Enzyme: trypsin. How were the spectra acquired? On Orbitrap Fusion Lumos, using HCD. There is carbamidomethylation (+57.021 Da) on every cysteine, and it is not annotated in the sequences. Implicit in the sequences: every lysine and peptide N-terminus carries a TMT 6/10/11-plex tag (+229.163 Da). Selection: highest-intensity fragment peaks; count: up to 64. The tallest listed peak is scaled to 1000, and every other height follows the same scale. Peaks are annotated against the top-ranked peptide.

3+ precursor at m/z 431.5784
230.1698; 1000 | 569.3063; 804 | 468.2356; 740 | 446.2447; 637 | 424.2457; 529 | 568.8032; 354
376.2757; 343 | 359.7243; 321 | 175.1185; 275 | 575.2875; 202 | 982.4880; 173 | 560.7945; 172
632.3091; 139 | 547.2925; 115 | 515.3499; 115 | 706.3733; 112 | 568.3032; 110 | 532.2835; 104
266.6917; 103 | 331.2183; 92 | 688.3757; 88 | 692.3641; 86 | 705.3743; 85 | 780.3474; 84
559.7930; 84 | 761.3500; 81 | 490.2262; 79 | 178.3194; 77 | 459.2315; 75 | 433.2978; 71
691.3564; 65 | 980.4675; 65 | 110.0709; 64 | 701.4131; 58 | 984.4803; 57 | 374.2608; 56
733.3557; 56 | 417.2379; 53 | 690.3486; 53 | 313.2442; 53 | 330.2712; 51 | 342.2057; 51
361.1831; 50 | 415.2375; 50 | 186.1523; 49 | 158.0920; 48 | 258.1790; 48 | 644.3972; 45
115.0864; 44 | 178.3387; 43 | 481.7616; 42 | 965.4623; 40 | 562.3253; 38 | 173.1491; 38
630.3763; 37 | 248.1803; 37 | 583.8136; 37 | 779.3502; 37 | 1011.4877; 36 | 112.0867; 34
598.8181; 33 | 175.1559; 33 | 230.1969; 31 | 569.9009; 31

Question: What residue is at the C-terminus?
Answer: Lysine, K.

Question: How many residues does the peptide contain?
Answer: It contains 7 residues.

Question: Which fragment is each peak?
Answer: {"imm(R-NH3)": 112.0867, "tag ion": 230.1698, "y2-NH3^2": 258.1790, "y2^2": 266.6917, "b1": 331.2183, "y4^2": 359.7243, "y1": 376.2757, "y5-H2O^2": 415.2375, "y5^2": 424.2457, "b2": 446.2447, "b6^2": 459.2315, "y6^2": 481.7616, "y2-NH3": 515.3499, "a3": 547.2925, "b3": 575.2875, "b4": 632.3091, "y3-NH3": 644.3972, "y4-NH3": 701.4131, "a5": 733.3557, "b5": 761.3500}

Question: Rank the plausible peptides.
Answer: TDEGERK - secure, 99%

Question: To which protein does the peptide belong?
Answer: Laminin subunit beta-1 (LAMB1, P07942), residues 1418 to 1424.

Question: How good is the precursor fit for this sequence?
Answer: Calc. m/z 431.5785, error -0.3 ppm.

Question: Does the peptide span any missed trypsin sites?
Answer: 1 in total, after R6.

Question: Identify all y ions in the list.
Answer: y1, y2, y4, y5 and y6.